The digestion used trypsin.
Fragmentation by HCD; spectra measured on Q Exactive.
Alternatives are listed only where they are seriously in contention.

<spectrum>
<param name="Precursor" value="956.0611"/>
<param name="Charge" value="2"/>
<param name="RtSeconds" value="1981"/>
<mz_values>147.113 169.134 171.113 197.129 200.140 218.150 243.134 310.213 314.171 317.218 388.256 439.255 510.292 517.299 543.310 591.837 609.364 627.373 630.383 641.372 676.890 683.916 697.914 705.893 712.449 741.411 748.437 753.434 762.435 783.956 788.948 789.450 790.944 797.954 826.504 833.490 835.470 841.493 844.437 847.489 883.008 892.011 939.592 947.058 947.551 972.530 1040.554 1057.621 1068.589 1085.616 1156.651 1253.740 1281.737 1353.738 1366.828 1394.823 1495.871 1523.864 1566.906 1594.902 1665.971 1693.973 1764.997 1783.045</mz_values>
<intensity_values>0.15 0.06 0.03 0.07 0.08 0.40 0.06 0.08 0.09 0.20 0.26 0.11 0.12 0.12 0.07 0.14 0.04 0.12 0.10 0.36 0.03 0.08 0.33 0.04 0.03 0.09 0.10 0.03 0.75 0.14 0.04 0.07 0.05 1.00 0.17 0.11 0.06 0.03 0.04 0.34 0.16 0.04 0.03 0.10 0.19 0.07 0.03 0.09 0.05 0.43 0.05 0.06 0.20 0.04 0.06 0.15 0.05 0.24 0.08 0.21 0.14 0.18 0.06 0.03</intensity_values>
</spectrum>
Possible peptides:
#1 KISNIREMLPVLEAVAK 0.99
PTMs: none
Molecular formula: C85H151N23O24S
Calculated monoisotopic mass: 1910.1023 Da
Matched intensity: 89%
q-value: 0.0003
Precursor neutral mass: 1910.108 Da
Ions assigned: 147.113 [y1+], 169.134 [PV-CO internal], 171.113 [AV internal], 197.129 [PV internal], 200.140 [y2-H2O+], 218.150 [y2+], 243.134 [LE internal], 310.213 [LPV internal], 314.171 [LEA internal], 317.218 [y3+], 388.256 [y4+], 439.255 [PVLE internal], 510.292 [PVLEA internal], 517.299 [y5+], 543.310 [b9++], 591.837 [b10++], 609.364 [PVLEAV internal], 630.383 [y6+], 641.372 [b11++], 697.914 [b12++], 712.449 [b6+], 753.434 [b13-H2O++], 762.435 [b13++], 788.948 [b14-H2O++], 789.450 [b14-H2O++ 13C], 797.954 [b14++], 826.504 [y8+], 835.470 [y15++], 841.493 [b7+], 847.489 [b15++], 883.008 [b16++], 892.011 [y16++], 939.592 [y9+], 947.058 [prec-H2O++], 947.551 [prec-NH3++], 972.530 [b8+], 1057.621 [a9+], 1068.589 [b9-NH3+], 1085.616 [b9+], 1253.740 [a11+], 1281.737 [b11+], 1366.828 [a12+], 1394.823 [b12+], 1495.871 [a13+], 1523.864 [b13+], 1566.906 [a14+], 1594.902 [b14+], 1665.971 [a15+], 1693.973 [b15+], 1764.997 [b16+]